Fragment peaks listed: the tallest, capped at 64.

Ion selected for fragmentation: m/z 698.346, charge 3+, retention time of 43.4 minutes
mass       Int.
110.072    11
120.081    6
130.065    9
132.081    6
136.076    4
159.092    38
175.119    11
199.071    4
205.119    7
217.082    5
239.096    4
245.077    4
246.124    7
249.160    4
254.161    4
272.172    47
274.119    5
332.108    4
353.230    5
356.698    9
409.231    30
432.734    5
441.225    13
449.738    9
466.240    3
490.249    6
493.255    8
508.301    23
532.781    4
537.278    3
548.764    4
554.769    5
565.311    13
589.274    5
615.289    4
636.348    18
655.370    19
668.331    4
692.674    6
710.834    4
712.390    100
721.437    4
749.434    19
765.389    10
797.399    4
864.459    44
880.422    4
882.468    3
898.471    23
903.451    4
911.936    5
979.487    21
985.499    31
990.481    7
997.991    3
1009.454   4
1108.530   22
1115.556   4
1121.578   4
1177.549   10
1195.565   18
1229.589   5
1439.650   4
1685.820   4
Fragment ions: 110.072 immonium H, 120.081 immonium F, 159.092 immonium W, 175.119 y1, 199.071 internal-ES-H2O, 205.119 y3(2+), 217.082 internal-ES, 245.077 internal-N(+0.98)E, 246.124 internal-SW-CO, 254.161 y2-H2O, 272.172 y2, 274.119 internal-SW, 332.108 internal-N(+0.98)ES, 353.230 b3, 356.698 y6(2+), 409.231 y3, 432.734 b8(2+), 441.225 y7-NH3(2+), 449.738 y7(2+), 466.240 internal-PRPD, 490.249 b9(2+), 493.255 y8(2+), 508.301 y4, 537.278 internal-PRPDA, 554.769 b10(2+), 565.311 b5, 589.274 b11-H2O(2+), 615.289 y10(2+), 636.348 b6, 655.370 y5, 692.674 prec-NH3(3+), 710.834 b13-H2O(2+), 712.390 y6, 721.437 a7, 749.434 b7, 864.459 b8, 898.471 y7, 979.487 b9, 985.499 y8, 1108.530 b10, 1177.549 b11-H2O, 1195.565 b11
Leading candidate: VPRPDALDN(+0.98)ESWGFVHPR, probability 99%
Molecular formula: C94H137N27O28 | Bonds covered: 14 of 17 | Protein's organism: Homo sapiens | Neutral mass: 2092.016 Da | Order not shown by the fragments: V1-R3, P4-D5

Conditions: Sample source (organism): Homo sapiens. The protease here was trypsin. Acquired with HCD fragmentation.